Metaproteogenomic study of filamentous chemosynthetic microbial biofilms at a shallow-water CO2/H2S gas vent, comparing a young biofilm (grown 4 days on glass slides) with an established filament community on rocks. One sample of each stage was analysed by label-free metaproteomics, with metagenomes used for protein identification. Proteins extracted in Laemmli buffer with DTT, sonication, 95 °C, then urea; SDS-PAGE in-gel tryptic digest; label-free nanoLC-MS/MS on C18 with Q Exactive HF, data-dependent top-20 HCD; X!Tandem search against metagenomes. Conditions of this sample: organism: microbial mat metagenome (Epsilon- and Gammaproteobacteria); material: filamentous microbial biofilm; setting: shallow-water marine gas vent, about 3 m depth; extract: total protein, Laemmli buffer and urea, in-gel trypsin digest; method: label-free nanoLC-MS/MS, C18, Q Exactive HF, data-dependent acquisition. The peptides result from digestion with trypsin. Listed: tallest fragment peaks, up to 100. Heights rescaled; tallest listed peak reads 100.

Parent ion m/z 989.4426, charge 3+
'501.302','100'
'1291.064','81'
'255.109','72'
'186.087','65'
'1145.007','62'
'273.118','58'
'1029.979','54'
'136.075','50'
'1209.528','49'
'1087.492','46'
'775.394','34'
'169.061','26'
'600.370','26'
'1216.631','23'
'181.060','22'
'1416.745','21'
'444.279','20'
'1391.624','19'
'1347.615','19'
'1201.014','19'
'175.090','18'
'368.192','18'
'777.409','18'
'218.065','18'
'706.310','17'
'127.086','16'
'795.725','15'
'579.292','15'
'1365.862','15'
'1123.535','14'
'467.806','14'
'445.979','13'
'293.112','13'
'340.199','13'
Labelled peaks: y4 at 444.279 | y5 at 501.302 | y6 at 600.370 | y12 at 1216.631 | y14 at 1416.745 | y15²⁺ at 777.409 | y20²⁺ at 1029.979 | y21²⁺ at 1087.492 | y22²⁺ at 1145.007 | y23²⁺ at 1209.528 | y24²⁺ at 1291.064 | b2 at 186.087 | b3 at 273.118 | y23-NH3²⁺ at 1201.014 | b2-NH3 at 169.061 | b3-H2O at 255.109 | b4-H2O at 368.192 | internal YE at 293.112 | imm Y at 136.075
Call: GQSLYEDN[Deamidated]GC[Carbamidomethyl]AGC[Carbamidomethyl]HSIDTDATLVGPSLK (0.90)
Formula: C122H192N34O48S2
Mass error: -0.3 ppm
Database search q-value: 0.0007
Measured neutral mass: 2965.306 Da